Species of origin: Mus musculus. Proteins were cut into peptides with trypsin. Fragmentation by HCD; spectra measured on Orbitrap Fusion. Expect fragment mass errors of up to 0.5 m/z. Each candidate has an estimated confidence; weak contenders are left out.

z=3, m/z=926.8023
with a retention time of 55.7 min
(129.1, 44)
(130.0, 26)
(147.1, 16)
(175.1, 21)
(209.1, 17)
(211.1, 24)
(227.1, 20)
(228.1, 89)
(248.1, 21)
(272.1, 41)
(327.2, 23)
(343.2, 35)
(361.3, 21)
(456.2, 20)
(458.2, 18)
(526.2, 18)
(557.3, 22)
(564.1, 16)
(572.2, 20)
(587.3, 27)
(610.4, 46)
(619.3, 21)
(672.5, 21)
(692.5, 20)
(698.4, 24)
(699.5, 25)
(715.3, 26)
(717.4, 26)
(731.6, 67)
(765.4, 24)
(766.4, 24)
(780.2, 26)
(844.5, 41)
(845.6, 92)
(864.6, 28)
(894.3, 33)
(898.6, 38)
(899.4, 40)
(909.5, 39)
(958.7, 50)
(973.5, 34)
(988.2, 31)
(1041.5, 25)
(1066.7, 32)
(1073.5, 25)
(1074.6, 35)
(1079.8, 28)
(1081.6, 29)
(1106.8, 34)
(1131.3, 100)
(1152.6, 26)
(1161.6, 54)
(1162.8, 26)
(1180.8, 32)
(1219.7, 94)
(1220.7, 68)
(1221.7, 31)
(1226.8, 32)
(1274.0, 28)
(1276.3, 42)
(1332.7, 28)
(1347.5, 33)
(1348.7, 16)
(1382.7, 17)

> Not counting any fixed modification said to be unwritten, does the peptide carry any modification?
No.

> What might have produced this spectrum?
1) VQVEYKGETKSFYPEEVSSMVLTK (confidence 99%)

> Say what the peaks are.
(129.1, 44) y1-H2O+
(130.0, 26) none
(147.1, 16) y1+
(175.1, 21) none
(209.1, 17) none
(211.1, 24) b2-NH3+
(227.1, 20) none
(228.1, 89) b2+
(248.1, 21) y2+
(272.1, 41) none
(327.2, 23) b3+
(343.2, 35) none
(361.3, 21) y3+
(456.2, 20) b4+
(458.2, 18) none
(526.2, 18) none
(557.3, 22) none
(564.1, 16) none
(572.2, 20) none
(587.3, 27) none
(610.4, 46) none
(619.3, 21) b5+
(672.5, 21) none
(692.5, 20) none
(698.4, 24) none
(699.5, 25) none
(715.3, 26) none
(717.4, 26) none
(731.6, 67) none
(765.4, 24) y7+ or y13++
(766.4, 24) none
(780.2, 26) b13++
(844.5, 41) b22+++
(845.6, 92) none
(864.6, 28) y8+
(894.3, 33) none
(898.6, 38) none
(899.4, 40) none
(909.5, 39) none
(958.7, 50) none
(973.5, 34) none
(988.2, 31) y17++
(1041.5, 25) none
(1066.7, 32) none
(1073.5, 25) none
(1074.6, 35) none
(1079.8, 28) none
(1081.6, 29) none
(1106.8, 34) none
(1131.3, 100) none
(1152.6, 26) none
(1161.6, 54) none
(1162.8, 26) none
(1180.8, 32) none
(1219.7, 94) y11+
(1220.7, 68) y11+ M+1
(1221.7, 31) none
(1226.8, 32) y21++
(1274.0, 28) none
(1276.3, 42) y22++
(1332.7, 28) none
(1347.5, 33) none
(1348.7, 16) none
(1382.7, 17) y12+

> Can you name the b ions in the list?
b2, b3, b4, b5, b13 and b22.